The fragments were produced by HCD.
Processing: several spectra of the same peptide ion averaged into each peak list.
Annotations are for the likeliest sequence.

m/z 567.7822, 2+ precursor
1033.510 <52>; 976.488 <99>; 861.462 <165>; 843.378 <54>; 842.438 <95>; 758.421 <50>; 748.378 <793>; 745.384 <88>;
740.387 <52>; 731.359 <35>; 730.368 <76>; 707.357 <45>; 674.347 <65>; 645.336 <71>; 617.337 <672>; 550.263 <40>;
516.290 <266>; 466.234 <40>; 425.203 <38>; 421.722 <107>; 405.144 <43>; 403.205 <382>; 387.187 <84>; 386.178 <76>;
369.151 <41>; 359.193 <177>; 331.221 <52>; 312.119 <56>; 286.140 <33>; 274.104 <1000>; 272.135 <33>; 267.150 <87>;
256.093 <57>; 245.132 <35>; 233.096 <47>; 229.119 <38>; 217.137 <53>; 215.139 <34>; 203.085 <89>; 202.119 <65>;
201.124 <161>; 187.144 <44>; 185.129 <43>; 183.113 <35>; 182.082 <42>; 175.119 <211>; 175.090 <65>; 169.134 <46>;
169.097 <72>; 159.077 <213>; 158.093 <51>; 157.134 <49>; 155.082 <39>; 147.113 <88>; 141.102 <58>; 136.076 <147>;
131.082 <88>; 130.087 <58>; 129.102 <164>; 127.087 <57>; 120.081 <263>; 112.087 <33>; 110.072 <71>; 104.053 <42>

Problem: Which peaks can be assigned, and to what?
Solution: imm(M) 104.053; imm(R-NH3) 112.087; a2 131.082; y1-NH3 158.093; b2 159.077; y1 175.119; internal TI-CO 187.144; internal DI-CO 201.124; internal TI 215.139; internal IM-CO 217.137; internal DI 229.119; internal MT 233.096; internal IM 245.132; b3-H2O 256.093; y2-NH3 272.135; b3 274.104; internal GDI 286.140; a4 359.193; y4-NH3 386.178; b4 387.187; y4 403.205; y5 516.290; y6 617.337; y7-H2O 730.368; y7-H2O 13C 731.359; y7 748.378; y8 861.462; y9 976.488; y10 1033.510

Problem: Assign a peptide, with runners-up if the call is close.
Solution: TGDIMTIGGNR - 99%

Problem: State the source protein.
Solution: Cyclic di-GMP binding protein BcsE (bcsE, P37657), residues 416 to 426.

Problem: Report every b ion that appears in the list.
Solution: b2, b3 and b4.

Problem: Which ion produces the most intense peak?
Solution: m/z 274.104: b3, the first 3 residues (TGD), charge 1+.